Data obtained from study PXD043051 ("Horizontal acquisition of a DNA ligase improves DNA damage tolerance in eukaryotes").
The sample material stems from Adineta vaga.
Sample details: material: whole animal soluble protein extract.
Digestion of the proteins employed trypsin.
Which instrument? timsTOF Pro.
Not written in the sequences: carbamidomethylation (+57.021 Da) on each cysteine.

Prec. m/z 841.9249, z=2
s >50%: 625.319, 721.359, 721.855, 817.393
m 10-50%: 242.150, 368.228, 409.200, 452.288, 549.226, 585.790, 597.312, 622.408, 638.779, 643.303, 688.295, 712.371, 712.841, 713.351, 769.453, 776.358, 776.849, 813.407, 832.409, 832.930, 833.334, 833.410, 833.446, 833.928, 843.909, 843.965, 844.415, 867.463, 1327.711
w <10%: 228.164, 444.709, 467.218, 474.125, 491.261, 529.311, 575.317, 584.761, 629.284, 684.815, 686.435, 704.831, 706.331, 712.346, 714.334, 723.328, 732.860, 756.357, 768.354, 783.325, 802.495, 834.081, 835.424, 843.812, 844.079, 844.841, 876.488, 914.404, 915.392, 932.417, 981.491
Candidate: LQPIGLEN[Deamidated]NEENRR (favoured, 70%)
Observed mass: 1681.835 Da
Labelled peaks:
  242.15 b2
  452.29 b4
  625.32 internal PIGLEN[Deamidated]
  712.35 y12-H2O++
  712.84 y12-NH3++
  721.36 y12++
  721.86 y12++ M+1
  817.39 y6
  832.93 precursor-H2O++
  833.41 precursor-NH3++
  914.40 y7-H2O
  915.39 y7-NH3
  932.42 y7